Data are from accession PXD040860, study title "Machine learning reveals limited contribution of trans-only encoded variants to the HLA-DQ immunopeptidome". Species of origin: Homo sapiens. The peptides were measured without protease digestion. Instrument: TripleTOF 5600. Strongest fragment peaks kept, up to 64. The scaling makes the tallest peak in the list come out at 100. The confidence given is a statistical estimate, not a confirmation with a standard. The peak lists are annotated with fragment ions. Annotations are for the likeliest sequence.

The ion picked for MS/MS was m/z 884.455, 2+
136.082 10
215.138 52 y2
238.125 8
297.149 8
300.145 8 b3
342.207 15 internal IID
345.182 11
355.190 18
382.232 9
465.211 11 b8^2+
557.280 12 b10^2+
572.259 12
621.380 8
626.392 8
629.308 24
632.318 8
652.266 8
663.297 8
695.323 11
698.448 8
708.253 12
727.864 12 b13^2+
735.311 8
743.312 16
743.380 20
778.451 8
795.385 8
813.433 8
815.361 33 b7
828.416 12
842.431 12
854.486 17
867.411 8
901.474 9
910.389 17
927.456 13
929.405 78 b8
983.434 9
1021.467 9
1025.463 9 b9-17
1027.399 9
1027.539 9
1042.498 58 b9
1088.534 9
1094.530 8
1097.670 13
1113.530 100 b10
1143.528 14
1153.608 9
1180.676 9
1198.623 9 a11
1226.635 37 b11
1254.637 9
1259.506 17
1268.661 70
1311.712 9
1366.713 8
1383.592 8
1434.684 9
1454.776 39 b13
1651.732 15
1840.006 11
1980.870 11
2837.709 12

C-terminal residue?
Valine (V).

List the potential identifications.
ADIREDDNIAIIDVPV (probable, 90%)

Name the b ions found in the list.
b3, b7, b8, b9, b10, b11 and b13.

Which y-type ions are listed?
y2.